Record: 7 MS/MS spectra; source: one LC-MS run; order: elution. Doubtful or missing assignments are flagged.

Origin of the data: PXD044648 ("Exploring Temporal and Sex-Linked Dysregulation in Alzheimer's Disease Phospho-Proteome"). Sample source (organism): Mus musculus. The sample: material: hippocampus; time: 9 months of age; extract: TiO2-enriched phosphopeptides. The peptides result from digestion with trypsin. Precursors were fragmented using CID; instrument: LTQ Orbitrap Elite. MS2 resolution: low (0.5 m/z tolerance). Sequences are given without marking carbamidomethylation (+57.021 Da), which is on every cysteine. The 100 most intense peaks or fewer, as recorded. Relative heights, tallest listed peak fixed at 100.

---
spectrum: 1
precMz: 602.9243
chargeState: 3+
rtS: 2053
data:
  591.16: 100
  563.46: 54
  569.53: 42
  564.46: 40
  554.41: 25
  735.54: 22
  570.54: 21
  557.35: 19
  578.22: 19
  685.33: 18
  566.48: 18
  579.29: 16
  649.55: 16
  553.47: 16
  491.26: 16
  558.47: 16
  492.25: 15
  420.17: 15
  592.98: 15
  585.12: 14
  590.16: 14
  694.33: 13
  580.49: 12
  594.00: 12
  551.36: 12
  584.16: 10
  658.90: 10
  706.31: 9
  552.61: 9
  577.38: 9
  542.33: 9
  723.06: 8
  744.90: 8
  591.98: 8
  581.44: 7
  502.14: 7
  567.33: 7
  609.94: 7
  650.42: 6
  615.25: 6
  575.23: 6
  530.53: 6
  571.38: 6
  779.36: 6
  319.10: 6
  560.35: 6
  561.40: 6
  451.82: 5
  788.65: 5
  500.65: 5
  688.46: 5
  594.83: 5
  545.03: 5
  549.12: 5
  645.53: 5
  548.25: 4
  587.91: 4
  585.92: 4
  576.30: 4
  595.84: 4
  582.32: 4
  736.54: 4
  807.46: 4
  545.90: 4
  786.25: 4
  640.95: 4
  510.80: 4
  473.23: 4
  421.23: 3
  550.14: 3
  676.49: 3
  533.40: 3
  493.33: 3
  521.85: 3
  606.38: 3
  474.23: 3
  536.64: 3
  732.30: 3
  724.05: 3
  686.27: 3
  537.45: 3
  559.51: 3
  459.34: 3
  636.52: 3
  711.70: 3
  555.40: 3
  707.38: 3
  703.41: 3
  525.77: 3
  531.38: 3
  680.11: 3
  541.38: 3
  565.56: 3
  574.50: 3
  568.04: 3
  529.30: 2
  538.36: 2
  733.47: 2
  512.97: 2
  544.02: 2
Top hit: SRTGSES[+79.9663]SQTGASATSGR
Conf.: speculative, 30%
Other contenders: SRTGS[+79.9663]ESSQTGASATSGR (speculative, 25%); S[+79.9663]RTGSESSQTGASATSGR (speculative, 15%); SRTGSESS[+79.9663]QTGASATSGR (speculative, 15%)
Localization is not certain.
Protein match: Eukaryotic translation initiation factor 4B (Eif4b, Q8BGD9); Organism: Mus musculus
What each peak is, taking the likeliest candidate:
mz,ion
420.17,y4
421.23,y4 isotope
491.26,y5
542.33,b10-H2O++
551.36,b10++
566.48,b12-H3PO4++
578.22,y6
658.90,b13++
694.33,b14++ or y14-H2O++
706.31,y8
707.38,y8 isotope
744.90,b15++
807.46,y9

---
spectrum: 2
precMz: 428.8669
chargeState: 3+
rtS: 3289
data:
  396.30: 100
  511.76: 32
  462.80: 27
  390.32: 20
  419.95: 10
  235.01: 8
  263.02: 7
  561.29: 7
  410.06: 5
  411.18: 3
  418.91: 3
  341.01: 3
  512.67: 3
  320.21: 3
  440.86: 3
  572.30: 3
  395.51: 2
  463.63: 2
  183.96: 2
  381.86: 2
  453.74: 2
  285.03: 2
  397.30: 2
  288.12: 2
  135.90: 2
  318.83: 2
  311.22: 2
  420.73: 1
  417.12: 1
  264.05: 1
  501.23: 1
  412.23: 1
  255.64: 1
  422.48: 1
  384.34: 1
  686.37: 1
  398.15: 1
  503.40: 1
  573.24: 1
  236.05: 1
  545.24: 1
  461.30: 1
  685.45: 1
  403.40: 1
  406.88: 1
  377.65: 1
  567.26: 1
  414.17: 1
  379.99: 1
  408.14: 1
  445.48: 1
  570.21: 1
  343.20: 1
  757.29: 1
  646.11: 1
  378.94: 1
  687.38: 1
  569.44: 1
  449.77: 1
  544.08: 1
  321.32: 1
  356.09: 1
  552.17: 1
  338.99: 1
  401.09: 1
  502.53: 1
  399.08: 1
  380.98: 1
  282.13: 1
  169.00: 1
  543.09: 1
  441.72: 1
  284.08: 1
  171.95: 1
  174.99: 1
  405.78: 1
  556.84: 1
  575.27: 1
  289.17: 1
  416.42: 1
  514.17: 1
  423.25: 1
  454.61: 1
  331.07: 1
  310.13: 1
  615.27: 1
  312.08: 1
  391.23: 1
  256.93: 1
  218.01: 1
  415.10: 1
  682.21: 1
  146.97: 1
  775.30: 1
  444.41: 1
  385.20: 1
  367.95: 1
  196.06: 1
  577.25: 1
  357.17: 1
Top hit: YVTS[+79.9663]DELLHK
Conf.: good, 85%
Other contenders: YVT[+79.9663]SDELLHK (speculative, 10%)
Localization is not certain.
Theoretical neutral mass: 1283.5799 Da; Cleavages seen: 2 of 9; Protein match: Prickle-like protein 2 (Prickle2, Q80Y24); Organism: Mus musculus
What each peak is, taking the likeliest candidate:
mz,ion
235.01,a2
263.02,b2
320.21,y5++
396.30,parent-H3PO4+++
462.80,y8-H3PO4++
511.76,y8++

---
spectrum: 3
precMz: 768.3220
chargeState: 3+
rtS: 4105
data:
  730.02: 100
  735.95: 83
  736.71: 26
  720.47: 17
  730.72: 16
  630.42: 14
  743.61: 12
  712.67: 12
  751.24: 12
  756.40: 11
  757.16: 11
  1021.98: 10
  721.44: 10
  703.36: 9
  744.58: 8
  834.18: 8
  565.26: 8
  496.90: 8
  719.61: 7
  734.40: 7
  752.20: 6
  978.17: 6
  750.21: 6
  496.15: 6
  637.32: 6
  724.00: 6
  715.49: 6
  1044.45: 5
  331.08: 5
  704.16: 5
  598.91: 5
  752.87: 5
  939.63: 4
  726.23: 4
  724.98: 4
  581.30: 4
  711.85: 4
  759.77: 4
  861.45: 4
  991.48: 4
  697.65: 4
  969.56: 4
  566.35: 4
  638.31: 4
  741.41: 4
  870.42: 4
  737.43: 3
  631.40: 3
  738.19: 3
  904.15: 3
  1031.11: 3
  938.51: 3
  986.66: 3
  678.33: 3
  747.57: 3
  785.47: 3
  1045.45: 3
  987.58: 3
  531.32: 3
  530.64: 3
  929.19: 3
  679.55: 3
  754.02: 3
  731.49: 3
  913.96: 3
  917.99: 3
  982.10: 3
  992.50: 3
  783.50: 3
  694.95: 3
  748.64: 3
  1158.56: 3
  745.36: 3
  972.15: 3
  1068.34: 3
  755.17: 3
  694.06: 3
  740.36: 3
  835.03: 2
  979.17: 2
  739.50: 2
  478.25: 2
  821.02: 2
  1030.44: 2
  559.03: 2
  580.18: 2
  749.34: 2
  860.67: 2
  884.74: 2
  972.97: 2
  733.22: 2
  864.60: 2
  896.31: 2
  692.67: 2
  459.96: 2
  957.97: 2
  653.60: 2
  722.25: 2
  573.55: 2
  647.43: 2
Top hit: HEGLAET[+79.9663]PETS[+79.9663]PESLSFSPK
Conf.: good, 95%
Theoretical neutral mass: 2301.9444 Da; Cleavages seen: 8 of 19; Protein match: Ankyrin-2 (Ank2, Q8C8R3); Organism: Mus musculus
What each peak is:
mz,ion
478.25,y4
565.26,y5
566.35,y5 isotope
630.42,y11++
637.32,b6
678.33,y6
720.47,b7-H3PO4
721.44,b7-H3PO4 isotope
735.95,parent-H3PO4+++
743.61,y13++
821.02,b15-H3PO4++
864.60,b16-H3PO4++
991.48,y9
992.50,y9 isotope
1044.45,b9
1045.45,b9 isotope
1158.56,y10

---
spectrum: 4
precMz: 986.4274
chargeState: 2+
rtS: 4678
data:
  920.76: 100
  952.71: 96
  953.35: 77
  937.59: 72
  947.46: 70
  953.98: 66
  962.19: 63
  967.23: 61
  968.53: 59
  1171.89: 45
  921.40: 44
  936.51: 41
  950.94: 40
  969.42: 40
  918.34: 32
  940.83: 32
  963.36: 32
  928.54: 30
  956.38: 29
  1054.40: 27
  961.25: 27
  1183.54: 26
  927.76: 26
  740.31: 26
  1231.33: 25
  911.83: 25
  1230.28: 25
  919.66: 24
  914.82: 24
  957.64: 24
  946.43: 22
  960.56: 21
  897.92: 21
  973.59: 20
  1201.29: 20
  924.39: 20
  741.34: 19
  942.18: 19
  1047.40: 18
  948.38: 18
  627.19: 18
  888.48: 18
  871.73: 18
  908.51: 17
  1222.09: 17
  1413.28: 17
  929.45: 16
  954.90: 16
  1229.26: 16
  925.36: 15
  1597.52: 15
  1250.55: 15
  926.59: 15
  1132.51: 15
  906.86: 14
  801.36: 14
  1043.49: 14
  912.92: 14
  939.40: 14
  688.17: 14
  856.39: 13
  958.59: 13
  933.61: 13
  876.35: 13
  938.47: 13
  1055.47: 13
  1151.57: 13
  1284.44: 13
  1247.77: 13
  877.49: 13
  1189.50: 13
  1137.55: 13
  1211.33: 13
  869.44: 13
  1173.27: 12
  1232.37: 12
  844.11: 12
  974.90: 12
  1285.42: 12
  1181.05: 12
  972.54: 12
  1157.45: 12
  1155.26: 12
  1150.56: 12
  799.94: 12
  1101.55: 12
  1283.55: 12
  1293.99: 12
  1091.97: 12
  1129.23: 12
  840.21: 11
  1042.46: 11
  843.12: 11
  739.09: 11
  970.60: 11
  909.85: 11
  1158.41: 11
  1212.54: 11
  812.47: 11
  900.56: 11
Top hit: ITVNGDSS[+79.9663]AETEELANEI
Conf.: tentative, 45%
Other contenders: ITVNGDS[+79.9663]SAETEELANEI (tentative, 40%); IT[+79.9663]VNGDSSAETEELANEI (speculative, 10%)
Localization is not certain.
Protein match: N-alpha-acetyltransferase 15, NatA auxiliary subunit (Naa15, Q80UM3); Organism: Mus musculus
What each peak is, taking the likeliest candidate:
mz,ion
688.17,y6
918.34,y8
937.59,parent-H3PO4++
956.38,b10-H3PO4
1047.40,y9
1054.40,b10
1055.47,b10 isotope
1284.44,b12
1597.52,b15

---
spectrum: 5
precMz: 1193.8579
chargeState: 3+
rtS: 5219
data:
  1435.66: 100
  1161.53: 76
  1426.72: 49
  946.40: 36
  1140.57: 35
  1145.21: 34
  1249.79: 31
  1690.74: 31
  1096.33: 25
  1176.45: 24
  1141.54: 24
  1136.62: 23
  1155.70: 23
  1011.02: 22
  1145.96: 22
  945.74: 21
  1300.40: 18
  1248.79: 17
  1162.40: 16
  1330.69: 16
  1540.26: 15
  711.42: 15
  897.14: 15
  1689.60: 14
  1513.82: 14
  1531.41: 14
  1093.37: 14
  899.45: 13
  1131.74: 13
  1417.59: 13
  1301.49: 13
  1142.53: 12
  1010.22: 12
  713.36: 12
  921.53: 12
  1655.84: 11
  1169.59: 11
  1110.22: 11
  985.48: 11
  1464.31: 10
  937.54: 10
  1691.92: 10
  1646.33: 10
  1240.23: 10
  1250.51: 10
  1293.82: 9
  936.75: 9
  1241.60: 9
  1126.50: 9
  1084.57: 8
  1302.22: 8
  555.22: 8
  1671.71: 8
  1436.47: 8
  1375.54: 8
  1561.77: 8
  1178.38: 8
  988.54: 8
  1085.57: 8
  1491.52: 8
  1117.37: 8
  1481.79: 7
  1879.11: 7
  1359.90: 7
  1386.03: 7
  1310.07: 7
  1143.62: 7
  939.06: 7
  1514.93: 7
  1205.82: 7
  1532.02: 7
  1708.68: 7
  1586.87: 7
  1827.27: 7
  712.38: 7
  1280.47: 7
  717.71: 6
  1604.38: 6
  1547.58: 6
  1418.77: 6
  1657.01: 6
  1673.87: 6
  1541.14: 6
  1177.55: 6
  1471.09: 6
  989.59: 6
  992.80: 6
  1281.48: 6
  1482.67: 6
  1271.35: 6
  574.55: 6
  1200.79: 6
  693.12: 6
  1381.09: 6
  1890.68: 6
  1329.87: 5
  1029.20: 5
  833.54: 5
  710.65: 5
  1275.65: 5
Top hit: ETAAQPLPLYDTPYEPEDEGAS[+79.9663]PEGEGTPWPR
Conf.: good, 90%
Theoretical neutral mass: 3578.5403 Da; Cleavages seen: 11 of 31; Protein match: SH2 domain-containing adapter protein F (Shf, Q8CG80); Organism: Mus musculus
What each peak is:
mz,ion
555.22,y4
693.12,b7-H2O
710.65,y13++
713.36,y6
897.14,y16++ or y17-H3PO4++
899.45,y8
921.53,b9
936.75,y17-H2O++
945.74,y17++
1010.22,y18++ or y9-H2O
1084.57,b10
1140.57,y20++
1161.53,parent-H3PO4+++
1248.79,y22++
1300.40,b12
1301.49,b12 isotope
1329.87,y23++
1386.03,y25-H3PO4++
1464.31,b28-H3PO4++
1540.26,y27++
1561.77,b29++
1604.38,y28++
1671.71,b15-H2O
1689.60,b15
1890.68,y17

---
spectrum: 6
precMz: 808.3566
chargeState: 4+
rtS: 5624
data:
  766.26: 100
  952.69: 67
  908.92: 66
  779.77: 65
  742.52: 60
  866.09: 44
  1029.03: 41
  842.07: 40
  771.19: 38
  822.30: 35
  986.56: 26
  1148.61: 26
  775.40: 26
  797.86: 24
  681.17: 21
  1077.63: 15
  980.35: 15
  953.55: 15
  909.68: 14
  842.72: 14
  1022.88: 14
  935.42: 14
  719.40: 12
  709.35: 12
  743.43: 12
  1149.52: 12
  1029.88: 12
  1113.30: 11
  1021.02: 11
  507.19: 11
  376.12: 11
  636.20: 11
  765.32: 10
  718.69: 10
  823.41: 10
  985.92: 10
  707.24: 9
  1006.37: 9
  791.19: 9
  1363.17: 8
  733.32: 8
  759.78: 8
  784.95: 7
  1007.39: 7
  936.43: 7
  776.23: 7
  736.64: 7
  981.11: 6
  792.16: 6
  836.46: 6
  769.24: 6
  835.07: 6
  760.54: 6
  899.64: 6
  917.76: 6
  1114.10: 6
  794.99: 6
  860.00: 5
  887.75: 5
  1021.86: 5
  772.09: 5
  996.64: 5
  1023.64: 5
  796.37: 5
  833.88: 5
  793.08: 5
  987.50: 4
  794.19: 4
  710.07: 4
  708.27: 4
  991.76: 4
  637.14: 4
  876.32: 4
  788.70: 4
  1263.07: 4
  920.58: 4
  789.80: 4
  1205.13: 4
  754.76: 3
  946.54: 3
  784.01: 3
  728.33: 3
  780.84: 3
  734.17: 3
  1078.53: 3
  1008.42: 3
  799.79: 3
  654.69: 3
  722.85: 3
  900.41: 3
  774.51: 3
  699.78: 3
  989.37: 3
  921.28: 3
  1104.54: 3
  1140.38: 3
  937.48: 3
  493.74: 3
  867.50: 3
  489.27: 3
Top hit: KKSEPSS[+79.9663]PDHGSS[+79.9663]AIEQDLAALDAEMTQK
Conf.: speculative, 25%
Other contenders: KKSEPSS[+79.9663]PDHGS[+79.9663]SAIEQDLAALDAEMTQK (speculative, 15%); KKS[+79.9663]EPSSPDHGSS[+79.9663]AIEQDLAALDAEMTQK (speculative, 10%); KKSEPS[+79.9663]SPDHGSS[+79.9663]AIEQDLAALDAEMTQK (speculative, 10%)
Localization is not certain.
What each peak is, taking the likeliest candidate:
mz,ion
376.12,y3
489.27,y4-H2O
507.19,y4
636.20,y5
637.14,y5 isotope
681.17,b18+++
707.24,y6
708.27,y6 isotope
718.69,b19+++
742.52,b20+++
766.26,b21+++
822.30,y7
842.07,b23+++
866.09,b24+++
908.92,b25+++
921.28,b8
935.42,y8
936.43,y8 isotope
952.69,b26+++
1006.37,y9
1021.02,b18++
1077.63,y10 or b19++
1113.30,b20++
1148.61,b21++
1205.13,b22++

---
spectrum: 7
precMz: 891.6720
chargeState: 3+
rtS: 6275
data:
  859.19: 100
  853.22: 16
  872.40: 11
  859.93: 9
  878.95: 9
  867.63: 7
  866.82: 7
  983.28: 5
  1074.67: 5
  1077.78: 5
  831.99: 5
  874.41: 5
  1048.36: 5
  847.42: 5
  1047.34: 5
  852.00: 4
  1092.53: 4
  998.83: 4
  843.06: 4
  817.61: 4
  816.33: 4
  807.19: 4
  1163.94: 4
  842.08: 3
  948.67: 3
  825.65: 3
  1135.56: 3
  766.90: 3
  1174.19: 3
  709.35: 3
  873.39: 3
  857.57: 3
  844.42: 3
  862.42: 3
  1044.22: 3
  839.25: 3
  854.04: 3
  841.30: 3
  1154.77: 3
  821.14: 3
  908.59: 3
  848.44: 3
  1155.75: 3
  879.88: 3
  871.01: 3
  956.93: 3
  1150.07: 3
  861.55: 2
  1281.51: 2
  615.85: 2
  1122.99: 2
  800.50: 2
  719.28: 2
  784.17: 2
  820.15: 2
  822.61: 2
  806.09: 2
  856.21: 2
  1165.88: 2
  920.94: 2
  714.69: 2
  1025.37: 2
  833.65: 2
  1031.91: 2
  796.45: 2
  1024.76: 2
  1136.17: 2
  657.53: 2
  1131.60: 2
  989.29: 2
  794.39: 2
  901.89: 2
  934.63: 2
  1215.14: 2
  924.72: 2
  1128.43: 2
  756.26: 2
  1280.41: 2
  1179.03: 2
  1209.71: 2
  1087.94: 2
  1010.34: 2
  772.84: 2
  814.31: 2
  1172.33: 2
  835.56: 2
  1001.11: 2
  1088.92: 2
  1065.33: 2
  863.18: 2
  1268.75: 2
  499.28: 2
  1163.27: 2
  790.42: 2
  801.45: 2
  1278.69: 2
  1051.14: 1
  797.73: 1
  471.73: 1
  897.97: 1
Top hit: S[+79.9663]GSYDEASEEITDS[+79.9663]FWEVGNYK
Conf.: speculative, 20%
Other contenders: S[+79.9663]GSYDEAS[+79.9663]EEITDSFWEVGNYK (speculative, 10%); S[+79.9663]GSYDEASEEIT[+79.9663]DSFWEVGNYK (speculative, 10%); SGS[+79.9663]YDEASEEITDS[+79.9663]FWEVGNYK (speculative, 10%)
Localization is not certain.
What each peak is, taking the likeliest candidate:
mz,ion
709.35,y6
719.28,b6
859.19,parent-H3PO4+++